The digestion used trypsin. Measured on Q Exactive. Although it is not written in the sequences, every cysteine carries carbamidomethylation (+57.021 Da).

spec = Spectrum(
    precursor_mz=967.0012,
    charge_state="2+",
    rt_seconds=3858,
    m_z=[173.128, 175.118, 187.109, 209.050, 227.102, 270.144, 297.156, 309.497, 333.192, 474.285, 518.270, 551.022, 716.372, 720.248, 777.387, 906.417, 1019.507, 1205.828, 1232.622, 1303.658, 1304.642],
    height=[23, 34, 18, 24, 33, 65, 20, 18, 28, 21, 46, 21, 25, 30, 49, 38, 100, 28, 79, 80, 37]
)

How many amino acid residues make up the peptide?
Number of residues: 17.

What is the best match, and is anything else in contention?
1. VTSVDKANVLESSELWR, probability 0.99

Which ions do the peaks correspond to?
173.13 a_2
175.12 y_1
187.11 internal-SV
270.14 b_3-H2O
474.29 y_3
716.37 y_12 2+
777.39 y_6
906.42 y_7
1019.51 y_8
1232.62 y_10
1303.66 y_11

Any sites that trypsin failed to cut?
1 found, after K6.

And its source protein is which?
3-isopropylmalate dehydrogenase (leuB, A0A0K2G8M7), residues 187 to 203.